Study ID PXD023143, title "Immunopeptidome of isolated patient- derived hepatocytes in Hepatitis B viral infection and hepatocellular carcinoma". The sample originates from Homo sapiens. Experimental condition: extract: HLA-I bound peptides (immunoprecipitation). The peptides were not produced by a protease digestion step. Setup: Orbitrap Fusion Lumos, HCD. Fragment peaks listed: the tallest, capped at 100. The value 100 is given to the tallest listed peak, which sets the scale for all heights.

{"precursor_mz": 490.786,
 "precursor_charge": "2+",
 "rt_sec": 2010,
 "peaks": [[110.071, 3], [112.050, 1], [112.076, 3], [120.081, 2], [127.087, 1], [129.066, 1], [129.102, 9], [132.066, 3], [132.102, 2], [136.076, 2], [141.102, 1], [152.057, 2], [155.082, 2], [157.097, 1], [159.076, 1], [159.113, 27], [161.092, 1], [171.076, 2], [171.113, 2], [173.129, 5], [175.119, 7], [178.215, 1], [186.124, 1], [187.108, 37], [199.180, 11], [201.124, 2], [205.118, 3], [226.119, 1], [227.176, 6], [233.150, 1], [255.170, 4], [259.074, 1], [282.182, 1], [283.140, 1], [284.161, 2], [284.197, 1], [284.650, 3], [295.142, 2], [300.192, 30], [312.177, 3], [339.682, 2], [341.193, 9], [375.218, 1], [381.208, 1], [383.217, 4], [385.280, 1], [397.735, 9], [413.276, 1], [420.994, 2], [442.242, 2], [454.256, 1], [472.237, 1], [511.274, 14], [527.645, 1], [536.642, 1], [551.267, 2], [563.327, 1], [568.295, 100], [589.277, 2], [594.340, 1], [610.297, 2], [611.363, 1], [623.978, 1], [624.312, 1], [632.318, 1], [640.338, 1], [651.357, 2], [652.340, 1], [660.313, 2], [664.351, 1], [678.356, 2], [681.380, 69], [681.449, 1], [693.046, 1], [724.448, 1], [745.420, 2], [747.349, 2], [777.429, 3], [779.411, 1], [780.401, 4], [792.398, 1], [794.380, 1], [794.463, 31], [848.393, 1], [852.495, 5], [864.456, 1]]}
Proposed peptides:
- SVILGGAAHR | secure, 99%
PTMs: none; Calculated mass: 979.5563 Da; Share of listed intensity explained: 77%; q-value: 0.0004; Protein's organism: Homo sapiens; Precursor neutral mass: 979.557 Da; Residues the ladder does not order: S1-V2
Fragment matches:
110.071,immonium H
129.066,internal GA
159.113,a2
171.113,internal LG
175.119,y1
187.108,b2
199.180,internal IL-CO
227.176,internal IL
282.182,b3-H2O
284.197,internal ILG
284.650,y6²⁺
300.192,b3
312.177,y2
341.193,y7²⁺
383.217,y3
385.280,a4
397.735,y8²⁺
413.276,b4
454.256,y4
511.274,y5
551.267,y6-NH3
568.295,y6
664.351,y7-NH3
681.380,y7
777.429,y8-NH3
794.463,y8